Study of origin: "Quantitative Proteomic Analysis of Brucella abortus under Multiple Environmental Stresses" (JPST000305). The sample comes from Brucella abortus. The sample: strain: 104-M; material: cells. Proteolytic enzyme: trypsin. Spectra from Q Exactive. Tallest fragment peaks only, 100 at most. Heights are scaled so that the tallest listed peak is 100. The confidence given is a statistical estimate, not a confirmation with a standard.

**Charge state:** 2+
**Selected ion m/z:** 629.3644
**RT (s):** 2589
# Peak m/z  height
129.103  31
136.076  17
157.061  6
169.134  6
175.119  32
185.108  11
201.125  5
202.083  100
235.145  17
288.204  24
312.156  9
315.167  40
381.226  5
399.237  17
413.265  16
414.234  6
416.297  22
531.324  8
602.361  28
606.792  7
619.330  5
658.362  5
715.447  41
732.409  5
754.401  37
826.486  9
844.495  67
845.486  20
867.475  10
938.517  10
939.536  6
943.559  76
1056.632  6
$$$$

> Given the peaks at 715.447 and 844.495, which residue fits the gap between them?
Delta = 129.048; match: glutamate (E) (residue mass 129.043).

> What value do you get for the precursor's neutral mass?
Neutral mass: 1256.714 Da; formula: (m/z − 1.00728) × 2.

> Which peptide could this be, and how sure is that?
SNIVEIADLKR
How sure: near certain

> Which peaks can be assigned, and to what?
  175.119 y1
  202.083 b2
  315.167 b3
  414.234 b4
  416.297 y3
  531.324 y4
  602.361 y5
  715.447 y6
  826.486 y7-H2O
  844.495 y7
  943.559 y8
  1056.632 y9

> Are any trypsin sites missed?
Yes, 1; the enzyme did not cut after K10.